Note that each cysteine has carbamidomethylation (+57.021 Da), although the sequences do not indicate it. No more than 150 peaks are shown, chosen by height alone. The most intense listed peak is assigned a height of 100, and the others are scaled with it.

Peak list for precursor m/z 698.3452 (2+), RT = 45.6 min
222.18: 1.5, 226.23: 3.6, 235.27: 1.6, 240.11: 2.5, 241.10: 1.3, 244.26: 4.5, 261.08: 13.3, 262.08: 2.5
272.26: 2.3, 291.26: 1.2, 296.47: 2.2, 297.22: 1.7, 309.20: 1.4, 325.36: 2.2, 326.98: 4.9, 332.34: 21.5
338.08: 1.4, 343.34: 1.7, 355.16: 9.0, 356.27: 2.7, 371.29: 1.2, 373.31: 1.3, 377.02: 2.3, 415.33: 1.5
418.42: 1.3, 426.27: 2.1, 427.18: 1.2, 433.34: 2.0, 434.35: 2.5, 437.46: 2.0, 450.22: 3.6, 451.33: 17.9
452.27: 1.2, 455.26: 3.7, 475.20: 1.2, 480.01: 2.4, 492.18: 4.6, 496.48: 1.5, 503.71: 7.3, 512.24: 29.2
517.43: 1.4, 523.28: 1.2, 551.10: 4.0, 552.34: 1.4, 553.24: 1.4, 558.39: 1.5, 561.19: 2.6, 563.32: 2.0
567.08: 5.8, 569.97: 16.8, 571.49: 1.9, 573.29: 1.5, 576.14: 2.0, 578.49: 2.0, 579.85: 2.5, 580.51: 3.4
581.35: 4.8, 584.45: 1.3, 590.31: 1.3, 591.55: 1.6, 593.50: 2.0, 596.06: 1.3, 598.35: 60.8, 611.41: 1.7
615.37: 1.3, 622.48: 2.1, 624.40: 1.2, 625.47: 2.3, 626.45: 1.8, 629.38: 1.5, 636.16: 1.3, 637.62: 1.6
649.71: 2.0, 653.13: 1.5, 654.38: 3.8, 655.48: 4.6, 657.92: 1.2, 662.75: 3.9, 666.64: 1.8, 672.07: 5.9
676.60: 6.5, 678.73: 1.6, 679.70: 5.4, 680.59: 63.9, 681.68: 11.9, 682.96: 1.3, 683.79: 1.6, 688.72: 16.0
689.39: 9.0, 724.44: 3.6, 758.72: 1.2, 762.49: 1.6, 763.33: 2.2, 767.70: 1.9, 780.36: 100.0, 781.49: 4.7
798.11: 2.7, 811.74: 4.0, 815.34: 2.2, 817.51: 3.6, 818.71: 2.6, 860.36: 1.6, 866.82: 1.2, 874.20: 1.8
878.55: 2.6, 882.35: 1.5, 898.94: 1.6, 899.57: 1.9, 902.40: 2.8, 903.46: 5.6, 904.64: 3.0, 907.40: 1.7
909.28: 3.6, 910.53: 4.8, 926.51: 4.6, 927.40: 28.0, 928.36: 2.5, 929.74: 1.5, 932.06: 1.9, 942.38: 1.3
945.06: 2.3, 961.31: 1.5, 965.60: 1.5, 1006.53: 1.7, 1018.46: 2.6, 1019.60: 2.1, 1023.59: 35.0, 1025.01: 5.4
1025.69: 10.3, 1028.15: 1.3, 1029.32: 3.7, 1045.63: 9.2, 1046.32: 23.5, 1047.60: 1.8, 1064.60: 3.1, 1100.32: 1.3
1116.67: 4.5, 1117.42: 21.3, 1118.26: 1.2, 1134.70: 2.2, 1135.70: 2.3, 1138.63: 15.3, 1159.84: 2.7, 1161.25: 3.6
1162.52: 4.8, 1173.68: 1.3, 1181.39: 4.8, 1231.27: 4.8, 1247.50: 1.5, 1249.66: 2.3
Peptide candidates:
#1 EQDPDNVFLANK(+6.02) (99%)
Formula: C54[13C]6H92N16O22
Error: -1.1 ppm
Intensity explained: 41%
Bond coverage: 5 of 11
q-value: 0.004
Protein match: D-arabinono-1,4-lactone oxidase (ALO1, P54783)
Residues: 499-510
Taxon: Saccharomyces cerevisiae
Neutral mass: 1394.676 Da
Annotation: 240.11 b2-H2O; 355.16 b3-H2O; 434.35 y4-NH3; 451.33 y4; 512.24 y9++; 569.97 y10++; 581.35 y5-NH3; 598.35 y5; 689.39 p-H2O++; 780.36 b7-H2O; 781.49 b7-H2O isotope; 926.51 y8; 927.40 b8-H2O; 1023.59 y9; 1138.63 y10; 1249.66 y11-NH3

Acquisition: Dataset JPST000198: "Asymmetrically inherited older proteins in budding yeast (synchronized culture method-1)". Species sampled: Saccharomyces cerevisiae. Conditions of this sample: material: mother cells; treatment: alpha-factor synchronization; time: one cell cycle after G1 release; fraction: fraction 1. Proteins were proteolysed with trypsin. Source instrument: LTQ Orbitrap. Fragment m/z values are accurate only to about 0.5.